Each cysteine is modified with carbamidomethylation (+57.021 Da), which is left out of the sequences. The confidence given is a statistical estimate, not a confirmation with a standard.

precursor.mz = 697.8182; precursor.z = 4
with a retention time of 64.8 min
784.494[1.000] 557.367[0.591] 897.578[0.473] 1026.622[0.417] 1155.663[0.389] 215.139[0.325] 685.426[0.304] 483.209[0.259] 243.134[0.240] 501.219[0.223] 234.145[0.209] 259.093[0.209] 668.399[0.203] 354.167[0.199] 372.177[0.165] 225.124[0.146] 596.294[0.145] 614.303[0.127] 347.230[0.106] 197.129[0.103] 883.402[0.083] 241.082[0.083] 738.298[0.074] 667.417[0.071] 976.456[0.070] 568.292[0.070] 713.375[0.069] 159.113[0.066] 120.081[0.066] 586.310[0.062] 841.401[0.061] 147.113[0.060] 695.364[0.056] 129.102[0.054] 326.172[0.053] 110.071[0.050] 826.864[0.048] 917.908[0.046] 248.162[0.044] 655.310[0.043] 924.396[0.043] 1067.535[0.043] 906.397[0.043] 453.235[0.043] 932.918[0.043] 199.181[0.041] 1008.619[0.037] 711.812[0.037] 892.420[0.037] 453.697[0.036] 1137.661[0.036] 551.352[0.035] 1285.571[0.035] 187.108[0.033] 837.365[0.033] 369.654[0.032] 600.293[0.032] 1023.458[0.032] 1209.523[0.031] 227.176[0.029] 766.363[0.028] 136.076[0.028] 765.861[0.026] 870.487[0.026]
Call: CANHPSAVSVLTEHSEDLGEFMETK
Match probability: 90%
PTMs: only the fixed ones
Monoisotopic mass: 2787.2480 Da
Precursor mass error: -1.5 ppm
Cleavages seen: 11 of 24
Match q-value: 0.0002
Protein match: Rho guanine nucleotide exchange factor 7 (Arhgef7, Q9ES28)
Protein positions: 344-368
Protein's organism: Mus musculus
Cleavage: one end was not made by the enzyme
Order not fixed by the main ion series: C1-A7, T12-E13, S15-D17, L18-E20, F21-E23
Peak labels:
784.494[1.000] [none] 557.367[0.591] [none] 897.578[0.473] [none] 1026.622[0.417] [none] 1155.663[0.389] [none] 215.139[0.325] [none] 685.426[0.304] [none] 483.209[0.259] [none] 243.134[0.240] [none] 501.219[0.223] [none] 234.145[0.209] [none] 259.093[0.209] [none] 668.399[0.203] [none] 354.167[0.199] [none] 372.177[0.165] [none] 225.124[0.146] [none] 596.294[0.145] [none] 614.303[0.127] [none] 347.230[0.106] [none] 197.129[0.103] [none] 883.402[0.083] [y15²⁺] 241.082[0.083] [none] 738.298[0.074] [b7] 667.417[0.071] [none] 976.456[0.070] [y17²⁺] 568.292[0.070] [none] 713.375[0.069] [none] 159.113[0.066] [none] 120.081[0.066] [imm F] 586.310[0.062] [none] 841.401[0.061] [none] 147.113[0.060] [y1] 695.364[0.056] [none] 129.102[0.054] [y1-H2O] 326.172[0.053] [none] 110.071[0.050] [imm H] 826.864[0.048] [y14²⁺] 917.908[0.046] [b17²⁺] 248.162[0.044] [y2] 655.310[0.043] [y5] 924.396[0.043] [b9] 1067.535[0.043] [none] 906.397[0.043] [b9-H2O] 453.235[0.043] [none] 932.918[0.043] [y16²⁺] 199.181[0.041] [none] 1008.619[0.037] [none] 711.812[0.037] [y12²⁺] 892.420[0.037] [none] 453.697[0.036] [b9-H2O²⁺] 1137.661[0.036] [none] 551.352[0.035] [none] 1285.571[0.035] [y11] 187.108[0.033] [none] 837.365[0.033] [b8] 369.654[0.032] [b7²⁺] 600.293[0.032] [none] 1023.458[0.032] [b10] 1209.523[0.031] [none] 227.176[0.029] [none] 766.363[0.028] [none] 136.076[0.028] [none] 765.861[0.026] [none] 870.487[0.026] [none]

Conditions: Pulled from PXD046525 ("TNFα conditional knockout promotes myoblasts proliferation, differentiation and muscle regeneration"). Source organism: Mus musculus. Experimental condition: material: primary myoblasts; genotype: floxed control (Tnf flox); time: 2 days differentiation; extract: cytoplasmic protein fraction. Enzyme: trypsin. For these measurements the instrument was Orbitrap Exploris 480 and fragmentation was done by HCD.